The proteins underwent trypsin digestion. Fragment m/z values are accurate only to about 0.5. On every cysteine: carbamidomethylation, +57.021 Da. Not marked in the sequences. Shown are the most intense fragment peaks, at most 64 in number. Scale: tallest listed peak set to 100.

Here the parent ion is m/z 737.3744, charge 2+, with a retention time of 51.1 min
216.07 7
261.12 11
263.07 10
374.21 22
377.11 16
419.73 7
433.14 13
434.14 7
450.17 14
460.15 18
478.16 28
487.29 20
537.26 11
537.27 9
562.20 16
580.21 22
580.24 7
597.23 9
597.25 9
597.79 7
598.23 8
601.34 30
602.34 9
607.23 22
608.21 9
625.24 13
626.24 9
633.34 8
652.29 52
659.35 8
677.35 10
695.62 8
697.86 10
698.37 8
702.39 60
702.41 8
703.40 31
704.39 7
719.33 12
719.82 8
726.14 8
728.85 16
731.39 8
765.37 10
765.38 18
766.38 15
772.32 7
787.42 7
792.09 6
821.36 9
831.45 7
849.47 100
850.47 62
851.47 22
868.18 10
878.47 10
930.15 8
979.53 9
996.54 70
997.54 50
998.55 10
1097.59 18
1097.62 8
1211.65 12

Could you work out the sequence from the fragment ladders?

The 2+ precursor at m/z 737.3744 corresponds to a neutral mass of 1472.734 Da.

y ladder from the C-terminus, baseline water + proton = 19.018:
y2 261.12: +242.10 = a mass that would fit E + L/I, or K/Q + N
y3 374.21: +113.09 = L/I
y4 487.29: +113.08 = L/I
y5 601.34: +114.05 = N
y6 702.39: +101.05 = T
y7 849.47: +147.08 = F
y8 996.54: +147.07 = F
y9 1097.59: +101.05 = T
y10 1211.65: +114.06 = N
Last y ion to MH+: 262.09 = a mass that would fit D + F, or D + M(+15.99), or M + M, or V + Y

b ladder from the N-terminus, baseline proton = 1.007:
b2 263.07: +262.06 = a mass that would fit D + F, or D + M(+15.99), or M + M, or V + Y
b3 377.11: +114.04 = N
b4 478.16: +101.05 = T
b5 625.24: +147.08 = F
b6 772.32: +147.08 = F

Result: <gap 262.06>NTFFTNLL<gap 242.10>, incomplete where a mass is shown. Each L may be isoleucine.

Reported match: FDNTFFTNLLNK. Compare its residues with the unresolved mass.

262.06: FD, 262.095 by calculation
242.10: NK, 242.138 by calculation
The peptide's calculated mass is 1472.730 Da.

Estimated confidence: 99%
Identified fragments:
y2	261.12
b2	263.07
y3	374.21
b3	377.11
a4	450.17
b4-H2O	460.15
b4	478.16
y4	487.29
a5	597.23
y5	601.34
y5 iso1	602.34
b5-H2O	607.23
b5	625.24
y6	702.39
b6	772.32
y7-H2O	831.45
y7	849.47
y7 iso1	850.47
y8-NH3	979.53
y8	996.54
y8 iso1	997.54
y9	1097.59
y10	1211.65